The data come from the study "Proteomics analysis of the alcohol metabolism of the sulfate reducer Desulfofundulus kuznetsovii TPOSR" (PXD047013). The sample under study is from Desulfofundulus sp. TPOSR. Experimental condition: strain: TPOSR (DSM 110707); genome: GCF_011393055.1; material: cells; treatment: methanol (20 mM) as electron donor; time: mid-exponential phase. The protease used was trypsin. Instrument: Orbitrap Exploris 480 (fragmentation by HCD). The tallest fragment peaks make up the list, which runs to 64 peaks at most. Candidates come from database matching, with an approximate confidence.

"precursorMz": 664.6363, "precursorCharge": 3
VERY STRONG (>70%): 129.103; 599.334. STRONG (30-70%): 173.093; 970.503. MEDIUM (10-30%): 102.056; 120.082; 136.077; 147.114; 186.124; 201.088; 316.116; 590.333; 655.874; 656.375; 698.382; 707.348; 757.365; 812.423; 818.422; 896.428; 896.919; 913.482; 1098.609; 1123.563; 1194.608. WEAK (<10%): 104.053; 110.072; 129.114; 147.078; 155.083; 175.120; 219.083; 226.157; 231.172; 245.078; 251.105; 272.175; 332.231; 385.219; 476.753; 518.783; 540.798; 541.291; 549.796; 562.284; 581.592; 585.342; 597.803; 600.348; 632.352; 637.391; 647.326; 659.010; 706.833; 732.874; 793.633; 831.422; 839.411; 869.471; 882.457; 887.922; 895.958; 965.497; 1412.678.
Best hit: AEDYTSMAGTFGEYHGKK - high, 99%
Precursor mass error: +7.0 ppm
Matched intensity: 42%
Bonds covered: 11 of 17
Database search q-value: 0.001
From protein: Acetyl-CoA carboxylase, carboxyltransferase component (SAMN02745219_00002, A0A1M6A4P3)
Cleavage: one end was not made by the enzyme
Order taken from the database: A1-E2, S6-M7, G9-T10, G12-E13, Y14-H15, G16-K17
Labelled peaks:
102.056  imm(E)
104.053  imm(M)
110.072  imm(H)
120.082  imm(F)
129.103  y(1)-18
136.077  imm(Y)
147.114  y(1)
173.093  a(2)
201.088  b(2)
316.116  b(3)
332.231  y(3)
562.284  y(10)(2+)
597.803  y(11)(2+)
632.352  y(5)
706.833  y(13)(2+)
757.365  y(14)(2+)
818.422  y(7)
965.497  y(8)
1123.563  y(10)
1194.608  y(11)
1412.678  y(13)